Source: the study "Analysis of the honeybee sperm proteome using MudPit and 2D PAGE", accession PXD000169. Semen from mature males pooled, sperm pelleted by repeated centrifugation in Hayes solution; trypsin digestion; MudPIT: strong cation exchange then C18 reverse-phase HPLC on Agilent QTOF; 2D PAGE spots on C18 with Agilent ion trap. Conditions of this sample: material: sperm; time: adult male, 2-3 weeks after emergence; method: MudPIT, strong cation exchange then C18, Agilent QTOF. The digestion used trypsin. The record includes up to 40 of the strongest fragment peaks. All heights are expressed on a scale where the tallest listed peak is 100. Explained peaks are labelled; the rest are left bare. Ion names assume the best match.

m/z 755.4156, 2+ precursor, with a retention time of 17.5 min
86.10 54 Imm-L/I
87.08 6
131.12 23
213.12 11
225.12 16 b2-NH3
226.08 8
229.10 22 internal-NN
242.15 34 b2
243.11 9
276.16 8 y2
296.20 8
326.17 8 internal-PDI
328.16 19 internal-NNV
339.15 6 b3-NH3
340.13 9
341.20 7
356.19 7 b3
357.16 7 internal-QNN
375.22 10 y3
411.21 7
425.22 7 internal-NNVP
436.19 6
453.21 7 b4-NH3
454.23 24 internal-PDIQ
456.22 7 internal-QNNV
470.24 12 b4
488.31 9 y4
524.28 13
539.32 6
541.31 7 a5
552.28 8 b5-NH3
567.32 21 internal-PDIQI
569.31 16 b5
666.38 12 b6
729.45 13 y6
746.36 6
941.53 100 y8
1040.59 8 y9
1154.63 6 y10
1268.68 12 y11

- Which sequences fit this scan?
  LQNNVPDIQIVEK
Posterior probability: 0.99

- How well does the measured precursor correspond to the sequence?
  The expected m/z is 755.4172, making the error -2.1 ppm.

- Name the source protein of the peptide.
  L-2-hydroxyglutarate dehydrogenase, mitochondrial (410999, A0A7M7GZX1), residues 152 to 164.

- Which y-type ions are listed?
  y2, y3, y4, y6, y8, y9, y10 and y11.

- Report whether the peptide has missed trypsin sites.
  Missed cleavages: none.